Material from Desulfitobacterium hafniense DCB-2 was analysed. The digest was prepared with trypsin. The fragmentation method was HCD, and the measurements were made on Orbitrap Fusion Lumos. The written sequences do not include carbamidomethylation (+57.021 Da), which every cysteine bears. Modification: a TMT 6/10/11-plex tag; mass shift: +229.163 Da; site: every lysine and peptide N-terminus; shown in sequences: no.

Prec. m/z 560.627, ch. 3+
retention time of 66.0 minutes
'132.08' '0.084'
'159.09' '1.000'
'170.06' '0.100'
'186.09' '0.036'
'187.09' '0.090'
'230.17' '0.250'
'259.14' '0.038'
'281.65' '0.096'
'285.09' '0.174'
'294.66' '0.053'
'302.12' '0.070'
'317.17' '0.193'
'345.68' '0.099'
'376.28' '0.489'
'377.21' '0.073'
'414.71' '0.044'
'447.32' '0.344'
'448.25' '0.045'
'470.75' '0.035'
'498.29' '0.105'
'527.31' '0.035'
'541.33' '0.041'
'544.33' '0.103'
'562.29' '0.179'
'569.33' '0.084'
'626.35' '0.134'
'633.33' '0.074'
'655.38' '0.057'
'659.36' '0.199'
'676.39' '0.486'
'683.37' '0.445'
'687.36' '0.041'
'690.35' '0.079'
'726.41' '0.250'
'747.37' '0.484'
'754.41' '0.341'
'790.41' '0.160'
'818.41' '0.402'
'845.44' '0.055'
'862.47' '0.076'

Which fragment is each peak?
376.28 y1 +K, 447.32 y2 +A, 676.39 y4 +DN, 862.47 y5 +W, 377.21 b1 +M[+15.9949], 448.25 b2 +A, 562.29 b3 +N, 633.33 b4 +A, 690.35 b5 +G, 747.37 b6 +G, 818.41 b7 +A, 544.33 y3-NH3, 659.36 y4-NH3, 845.44 y5-NH3, 498.29 b3-CH4SO, 569.33 b4-CH4SO, 626.35 b5-CH4SO, 683.37 b6-CH4SO, 754.41 b7-CH4SO, 790.41 a7, 186.09 internal-AN, 302.12 internal-WD, 159.09 Imm-W, 230.17 whole tag

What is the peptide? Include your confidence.
M[+15.9949]ANAGGAWDNAK
Assignment confidence: 0.99

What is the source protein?
Putative K(+)-stimulated pyrophosphate-energized sodium pump (hppA, B8FXV7), residues 604 to 615.

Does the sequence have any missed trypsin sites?
No missed sites.

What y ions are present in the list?
y1, y2, y4 and y5.

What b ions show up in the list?
b1, b2, b3, b4, b5, b6 and b7.